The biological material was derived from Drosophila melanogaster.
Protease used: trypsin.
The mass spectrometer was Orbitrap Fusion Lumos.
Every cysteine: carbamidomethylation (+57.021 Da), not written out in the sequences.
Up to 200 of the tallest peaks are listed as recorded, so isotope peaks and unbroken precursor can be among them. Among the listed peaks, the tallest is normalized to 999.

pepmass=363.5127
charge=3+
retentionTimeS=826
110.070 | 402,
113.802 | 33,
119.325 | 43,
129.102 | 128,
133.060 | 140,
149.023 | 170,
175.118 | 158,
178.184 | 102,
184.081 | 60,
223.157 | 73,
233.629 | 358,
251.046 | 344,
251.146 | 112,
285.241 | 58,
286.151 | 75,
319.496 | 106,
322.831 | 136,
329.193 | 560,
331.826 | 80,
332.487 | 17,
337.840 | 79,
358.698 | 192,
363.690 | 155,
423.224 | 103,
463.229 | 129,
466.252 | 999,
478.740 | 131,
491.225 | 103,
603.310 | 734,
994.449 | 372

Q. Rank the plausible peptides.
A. DQELHHGPR, high, 99%

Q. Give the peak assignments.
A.
175.12	y1
329.19	y3
466.25	y4
233.63	y4^2
603.31	y5
358.70	y6^2
423.22	y7^2
478.74	y8-NH3^2
110.07	Imm-H

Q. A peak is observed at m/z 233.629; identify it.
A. m/z: 233.629 | Ion: y4^2 | Description: the last 4 residues (HGPR), charge 2+

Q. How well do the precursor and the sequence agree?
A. Calculation gives m/z 363.5126, hence an error of +0.3 ppm.

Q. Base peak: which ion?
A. The identity of the m/z 466.252 peak is y4: the last 4 residues (HGPR), charge 1+.

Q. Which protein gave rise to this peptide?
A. GM23292p (ND-B17, Q9V3W2), residues 45 to 53; it is shared, with other genes numbering 1.